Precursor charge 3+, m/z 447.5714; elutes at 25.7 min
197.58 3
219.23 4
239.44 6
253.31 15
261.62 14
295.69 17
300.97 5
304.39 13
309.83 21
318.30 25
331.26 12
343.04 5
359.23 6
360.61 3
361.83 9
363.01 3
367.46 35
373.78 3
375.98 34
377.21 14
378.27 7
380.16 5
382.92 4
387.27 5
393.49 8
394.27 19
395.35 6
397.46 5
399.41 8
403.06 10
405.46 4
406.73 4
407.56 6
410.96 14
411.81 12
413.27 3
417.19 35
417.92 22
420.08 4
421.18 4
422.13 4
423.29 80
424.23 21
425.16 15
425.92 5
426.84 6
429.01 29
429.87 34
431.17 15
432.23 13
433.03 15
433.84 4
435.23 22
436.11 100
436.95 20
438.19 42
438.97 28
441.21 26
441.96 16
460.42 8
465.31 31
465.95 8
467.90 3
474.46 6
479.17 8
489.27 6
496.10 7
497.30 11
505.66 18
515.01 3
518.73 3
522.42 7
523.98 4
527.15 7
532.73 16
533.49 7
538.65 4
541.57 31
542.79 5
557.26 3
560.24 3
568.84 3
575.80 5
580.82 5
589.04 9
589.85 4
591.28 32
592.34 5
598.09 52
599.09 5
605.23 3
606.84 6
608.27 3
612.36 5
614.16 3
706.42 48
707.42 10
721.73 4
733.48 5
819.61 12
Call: KQHQLDMEALK (prob. 0.99)
Molecular formula: C57H97N17O18S
Calculated monoisotopic mass: 1339.6918 Da
Matched intensity: 27%
Bond coverage: 8 of 10
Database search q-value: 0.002
Organism: Mus musculus
Observed mass: 1339.692 Da
Ion assignments:
mz,ion
331.26,y3
460.42,y4
591.28,y5
706.42,y6
819.61,y7
394.27,b3
522.42,b4
261.62,b4^2
318.30,b5^2
375.98,b6^2
441.21,b7^2
505.66,b8^2
541.57,b9^2
598.09,b10^2
589.04,b10-18^2
395.35,b3 M+1
592.34,y5 M+1
707.42,y6 M+1

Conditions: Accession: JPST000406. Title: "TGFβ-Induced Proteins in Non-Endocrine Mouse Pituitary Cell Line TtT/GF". Sample organism: Mus musculus. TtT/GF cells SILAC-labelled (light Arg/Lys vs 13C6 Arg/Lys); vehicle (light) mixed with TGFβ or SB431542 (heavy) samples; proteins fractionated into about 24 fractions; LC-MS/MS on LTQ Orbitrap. Sample details: strain: TtT/GF; material: cultured cells; silac mix: vehicle (light) and TGFβ (heavy); fraction: fraction 14. enzyme=trypsin. Mass spectrometer used: LTQ Orbitrap. Expect fragment mass errors of up to 0.5 m/z.